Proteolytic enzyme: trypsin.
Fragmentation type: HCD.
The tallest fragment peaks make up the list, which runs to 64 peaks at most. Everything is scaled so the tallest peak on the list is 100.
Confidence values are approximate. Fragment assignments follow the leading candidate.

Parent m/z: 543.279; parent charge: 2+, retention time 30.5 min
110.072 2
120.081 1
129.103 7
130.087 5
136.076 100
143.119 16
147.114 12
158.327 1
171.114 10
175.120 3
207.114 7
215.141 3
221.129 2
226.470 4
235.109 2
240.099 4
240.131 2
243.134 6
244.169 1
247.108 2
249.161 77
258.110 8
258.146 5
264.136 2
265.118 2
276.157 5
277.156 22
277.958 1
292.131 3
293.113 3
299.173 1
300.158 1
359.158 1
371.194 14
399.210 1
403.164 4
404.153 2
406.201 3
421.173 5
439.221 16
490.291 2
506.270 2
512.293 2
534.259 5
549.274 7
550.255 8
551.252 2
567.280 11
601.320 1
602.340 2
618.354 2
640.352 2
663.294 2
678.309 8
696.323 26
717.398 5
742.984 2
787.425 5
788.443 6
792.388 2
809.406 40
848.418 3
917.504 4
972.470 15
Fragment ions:
147.11 → y1
276.16 → y2
439.22 → y3
567.28 → y4
696.32 → y5
809.41 → y6
972.47 → y7
277.16 → b2
129.10 → y1-H2O
130.09 → y1-NH3
258.15 → y2-H2O
549.27 → y4-H2O
550.26 → y4-NH3
678.31 → y5-H2O
249.16 → a2
215.14 → internal IE-CO
240.10 → internal EQ-H2O
243.13 → internal IE
258.11 → internal EQ
264.14 → internal QY-CO
265.12 → internal YE-CO
292.13 → internal QY
293.11 → internal YE
371.19 → internal IEQ
403.16 → internal EQY-H2O
406.20 → internal YIE
421.17 → internal EQY
534.26 → internal YIEQ
136.08 → imm(Y)
Top hit: IYIEQYEK [tentative, 50%]; else LYIEQYEK [tentative, 50%]